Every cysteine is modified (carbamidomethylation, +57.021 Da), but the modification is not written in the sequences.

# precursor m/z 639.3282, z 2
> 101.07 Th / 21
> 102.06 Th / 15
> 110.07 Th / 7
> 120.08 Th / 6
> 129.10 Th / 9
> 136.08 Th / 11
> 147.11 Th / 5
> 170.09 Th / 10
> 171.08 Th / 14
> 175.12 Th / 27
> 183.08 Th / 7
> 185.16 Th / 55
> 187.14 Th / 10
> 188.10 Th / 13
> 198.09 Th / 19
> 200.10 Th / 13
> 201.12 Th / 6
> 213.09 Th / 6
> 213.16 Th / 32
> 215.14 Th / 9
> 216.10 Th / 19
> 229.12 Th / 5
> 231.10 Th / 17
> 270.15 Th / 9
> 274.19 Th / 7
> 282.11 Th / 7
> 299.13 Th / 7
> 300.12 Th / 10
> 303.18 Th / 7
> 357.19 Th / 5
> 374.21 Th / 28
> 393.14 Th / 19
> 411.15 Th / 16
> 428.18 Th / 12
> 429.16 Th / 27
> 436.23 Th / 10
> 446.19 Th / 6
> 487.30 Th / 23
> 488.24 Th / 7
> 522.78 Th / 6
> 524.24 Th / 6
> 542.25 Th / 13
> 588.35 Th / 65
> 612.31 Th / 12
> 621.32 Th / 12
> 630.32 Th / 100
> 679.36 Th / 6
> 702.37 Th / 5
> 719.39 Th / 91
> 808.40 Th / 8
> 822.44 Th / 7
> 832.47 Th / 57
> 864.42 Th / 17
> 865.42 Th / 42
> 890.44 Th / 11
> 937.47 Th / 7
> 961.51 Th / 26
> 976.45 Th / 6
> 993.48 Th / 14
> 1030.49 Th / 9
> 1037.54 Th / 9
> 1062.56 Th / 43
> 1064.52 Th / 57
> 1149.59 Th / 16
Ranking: {"QSTELMTLAQR": "confident, 99%"}
Modified residues: none
Molecular formula: C52H92N16O19S
Calculated mass: 1276.6445 Da
Intensity explained: 60%
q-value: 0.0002
Neutral mass: 1276.642 Da
Residues whose order the peaks leave open: none
Assigned peaks: y1 175.12 | y2 303.18 | y3 374.21 | y4 487.30 | y5 588.35 | y6 719.39 | y7 832.47 | y8 961.51 | y9 1062.56 | y10 1149.59 | b2 216.10 | b4 446.19 | y3-NH3 357.19 | y9-H2O^2 522.78 | b2-H2O 198.09 | b3-H2O 299.13 | b3-NH3 300.12 | b4-H2O 428.18 | b4-NH3 429.16 | b5-NH3 542.25 | a1 101.07 | a2 188.10 | precursor-H2O^2 630.32 | internal TL-CO 187.14 | internal AQ 200.10 | internal TE-H2O 213.09 | internal TL 215.14 | internal TE 231.10 | E immonium 102.06

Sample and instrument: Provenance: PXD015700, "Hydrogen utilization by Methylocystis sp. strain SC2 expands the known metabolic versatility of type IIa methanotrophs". Origin (species): Methylocystis hydrogenophila. Conditions of this sample: strain: SC2; material: cells. Proteins were cut into peptides with trypsin. What were the spectra measured on? Q Exactive.